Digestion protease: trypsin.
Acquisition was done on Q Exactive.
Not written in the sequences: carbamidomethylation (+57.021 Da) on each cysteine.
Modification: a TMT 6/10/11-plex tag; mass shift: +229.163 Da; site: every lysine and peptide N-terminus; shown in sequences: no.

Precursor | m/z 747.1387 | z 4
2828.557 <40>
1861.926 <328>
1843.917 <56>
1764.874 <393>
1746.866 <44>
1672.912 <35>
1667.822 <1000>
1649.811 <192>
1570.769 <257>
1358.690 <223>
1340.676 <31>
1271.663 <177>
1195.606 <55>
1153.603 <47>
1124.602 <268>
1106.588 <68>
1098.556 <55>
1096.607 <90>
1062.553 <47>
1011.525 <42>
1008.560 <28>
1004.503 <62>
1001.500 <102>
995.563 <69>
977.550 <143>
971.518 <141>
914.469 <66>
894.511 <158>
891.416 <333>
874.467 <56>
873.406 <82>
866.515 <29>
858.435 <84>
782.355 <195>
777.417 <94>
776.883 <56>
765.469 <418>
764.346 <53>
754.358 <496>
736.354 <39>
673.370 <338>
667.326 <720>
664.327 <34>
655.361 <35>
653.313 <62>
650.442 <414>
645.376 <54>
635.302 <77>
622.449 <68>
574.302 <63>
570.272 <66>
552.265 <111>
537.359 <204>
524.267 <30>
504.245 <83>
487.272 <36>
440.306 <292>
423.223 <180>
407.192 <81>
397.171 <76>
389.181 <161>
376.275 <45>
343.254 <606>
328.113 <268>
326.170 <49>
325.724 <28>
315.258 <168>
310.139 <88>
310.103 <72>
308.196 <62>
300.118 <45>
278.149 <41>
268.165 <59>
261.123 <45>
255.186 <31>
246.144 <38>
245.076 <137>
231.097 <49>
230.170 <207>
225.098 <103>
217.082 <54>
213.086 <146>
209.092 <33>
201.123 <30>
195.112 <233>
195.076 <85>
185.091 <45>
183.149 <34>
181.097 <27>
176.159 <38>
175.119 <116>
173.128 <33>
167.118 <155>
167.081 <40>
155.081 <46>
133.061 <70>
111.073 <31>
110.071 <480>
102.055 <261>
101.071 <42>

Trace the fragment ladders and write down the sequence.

In neutral form, the 4+ precursor at m/z 747.1387 has a mass of 2984.526 Da.

Series: y; read from: C-terminus; start: water plus a proton (19.018):
y1 175.119: +156.101 = R
y 570.272: +395.153 = residues left unassigned
y 667.326: +97.054 = P
y 754.358: +87.032 = S
y 891.416: +137.058 = H
y 1004.503: +113.087 = L/I
y 1271.663: +267.160 = residues left unassigned
y 1358.690: +87.027 = S
y 1570.769: +212.079 = a gap consistent with D + P
y 1667.822: +97.053 = P
y 1764.874: +97.052 = P
y 1861.926: +97.052 = P
Beyond the last y ion, up to the whole peptide (MH+): 1123.61 = residues left unassigned

The b series is read from the N-terminus and starts from a proton (1.007):
b1 343.254: +342.247 = L/I with the terminal +229.16
b2 440.306: +97.052 = P
b3 537.359: +97.053 = P
b4 650.442: +113.083 = L/I
b5 765.469: +115.027 = D
b6 894.511: +129.042 = E
b7 995.563: +101.052 = T
b8 1124.602: +129.039 = E

Result: LPPLDETEPPP{212.079}S{267.160}LHSP{395.153}R, incomplete where a mass is shown. Leu and Ile weigh the same, so both are written L.

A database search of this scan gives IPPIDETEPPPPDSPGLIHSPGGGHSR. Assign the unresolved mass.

Gap 212.079 -> PD (212.080)
Gap 267.160 -> PGL (267.158)
Gap 395.153 -> GGGHS (395.155)
The peptide's calculated mass is 2984.519 Da.

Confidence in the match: 0.99
Peak labels: imm(E) = 102.055, imm(H) = 110.071, internal PG = 155.081, internal SP-H2O = 167.081, internal PP-CO = 167.118, y(1) = 175.119, internal SP = 185.091, internal PP = 195.112, internal PD = 213.086, internal DE-CO = 217.082, internal HS = 225.098, whole tag = 230.170, internal ET = 231.097, internal DE = 245.076, internal PGL = 268.165, internal PDS = 300.118, internal PPI = 308.196, internal PPD = 310.139, a(1) = 315.258, internal PID = 326.170, b(1) = 343.254, internal PPDS = 397.171, internal PPPD = 407.192, internal PPID = 423.223, b(2) = 440.306, internal PPPPD = 504.245, b(3) = 537.359, y(6)-H2O = 552.265, y(6) = 570.272, a(4) = 622.449, b(4) = 650.442, internal PPIDET = 653.313, y(20)+++ = 664.327, y(7) = 667.326, y(8)-H2O = 736.354, y(8) = 754.358, b(5) = 765.469, y(16)-H2O++ = 776.883, a(6) = 866.515, y(9)-H2O = 873.406, y(9) = 891.416, b(6) = 894.511, b(7)-H2O = 977.550, b(7) = 995.563, y(10) = 1004.503, a(8) = 1096.607, b(8)-H2O = 1106.588, b(8) = 1124.602, y(13) = 1271.663, y(14)-H2O = 1340.676, y(14) = 1358.690, y(16) = 1570.769, y(17)-H2O = 1649.811, y(17) = 1667.822, y(18)-H2O = 1746.866, y(18) = 1764.874, y(19)-H2O = 1843.917, y(19) = 1861.926